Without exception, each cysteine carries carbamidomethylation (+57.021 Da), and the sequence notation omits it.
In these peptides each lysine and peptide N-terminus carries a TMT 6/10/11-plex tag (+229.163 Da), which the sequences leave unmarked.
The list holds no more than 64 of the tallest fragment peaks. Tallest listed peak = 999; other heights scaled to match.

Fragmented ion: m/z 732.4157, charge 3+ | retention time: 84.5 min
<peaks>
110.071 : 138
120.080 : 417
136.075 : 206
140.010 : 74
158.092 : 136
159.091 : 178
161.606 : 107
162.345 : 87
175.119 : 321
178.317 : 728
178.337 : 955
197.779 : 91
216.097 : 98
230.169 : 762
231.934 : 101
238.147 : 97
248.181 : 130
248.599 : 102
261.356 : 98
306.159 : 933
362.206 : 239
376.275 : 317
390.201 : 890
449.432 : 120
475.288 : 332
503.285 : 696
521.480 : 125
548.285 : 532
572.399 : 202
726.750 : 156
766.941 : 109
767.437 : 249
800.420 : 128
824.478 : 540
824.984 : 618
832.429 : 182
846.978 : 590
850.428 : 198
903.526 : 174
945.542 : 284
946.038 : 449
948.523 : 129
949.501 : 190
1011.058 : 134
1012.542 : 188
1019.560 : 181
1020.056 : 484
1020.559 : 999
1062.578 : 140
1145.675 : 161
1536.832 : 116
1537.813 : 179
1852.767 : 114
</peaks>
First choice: CIPYSVLLKDLEMR
ID confidence: 99%
Mods: only the fixed ones; Elemental formula: C93[13C]8H169N21[15N]2O26S2; Calculated mass: 2194.2260 Da; Error: -0.3 ppm; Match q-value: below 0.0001; Protein match: COP9 signalosome complex subunit 7b (COPS7B, Q9H9Q2)
Labelled peaks: y1 at 175.119 | y2 at 306.159 | y4 at 548.285 | y6 at 1020.559 | y12++ at 846.978 | y13++ at 903.526 | b1 at 390.201 | b2 at 503.285 | b5 at 850.428 | b6 at 949.501 | b7 at 1062.578 | b10++ at 824.478 | b12++ at 945.542 | b13++ at 1011.058 | y1-NH3 at 158.092 | b5-H2O at 832.429 | a1 at 362.206 | a2 at 475.288 | prec-NH3+++ at 726.750 | imm Y at 136.075 | intact tag at 230.169 | b10++ M+1 at 824.984 | b12++ M+1 at 946.038

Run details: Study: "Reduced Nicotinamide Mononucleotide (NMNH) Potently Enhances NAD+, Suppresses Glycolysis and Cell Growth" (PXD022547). Species sampled: Homo sapiens. Recorded for this sample: material: cultured cells. Digestion: trypsin. Mass spectrometer Orbitrap Fusion Lumos, fragmentation HCD.